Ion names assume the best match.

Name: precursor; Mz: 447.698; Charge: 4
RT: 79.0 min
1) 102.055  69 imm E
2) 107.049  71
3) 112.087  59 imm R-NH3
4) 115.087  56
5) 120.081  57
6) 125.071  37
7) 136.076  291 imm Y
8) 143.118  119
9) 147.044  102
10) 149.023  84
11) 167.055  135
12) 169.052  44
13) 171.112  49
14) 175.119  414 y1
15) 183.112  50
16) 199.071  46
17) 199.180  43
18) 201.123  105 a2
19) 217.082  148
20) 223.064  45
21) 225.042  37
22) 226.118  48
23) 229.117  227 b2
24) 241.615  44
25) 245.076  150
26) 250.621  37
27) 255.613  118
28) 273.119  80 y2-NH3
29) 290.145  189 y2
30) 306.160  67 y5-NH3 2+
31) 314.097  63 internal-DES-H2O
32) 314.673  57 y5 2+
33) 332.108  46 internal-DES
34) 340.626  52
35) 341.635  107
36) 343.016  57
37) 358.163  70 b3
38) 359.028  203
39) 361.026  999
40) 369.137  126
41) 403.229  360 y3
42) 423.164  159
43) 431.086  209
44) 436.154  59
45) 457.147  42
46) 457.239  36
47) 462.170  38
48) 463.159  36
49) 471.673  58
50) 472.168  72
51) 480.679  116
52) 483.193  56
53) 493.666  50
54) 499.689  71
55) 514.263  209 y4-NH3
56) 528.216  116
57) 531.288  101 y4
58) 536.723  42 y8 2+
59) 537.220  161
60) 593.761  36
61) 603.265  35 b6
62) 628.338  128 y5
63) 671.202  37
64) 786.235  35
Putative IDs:
* LDESTGLIDYPQIDR and an iron(III) ion in place of three protons (+52.911 Da), position not fixed by the fragments: 90%
Taxon: Marchantia polymorpha

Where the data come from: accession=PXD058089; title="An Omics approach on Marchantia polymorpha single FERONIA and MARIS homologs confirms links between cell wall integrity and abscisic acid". Sample origin: Marchantia polymorpha. Experimental condition: run type: fraction series; material: thallus with rhizoids; pooled conditions: Tak-1, Tak-2, Mpfer-1, Mpmri-1; extract: strong cation exchange fractionation; fraction: SCX fraction 5. Digestion of the proteins employed trypsin. Fragmentation by HCD; spectra measured on Q Exactive Plus.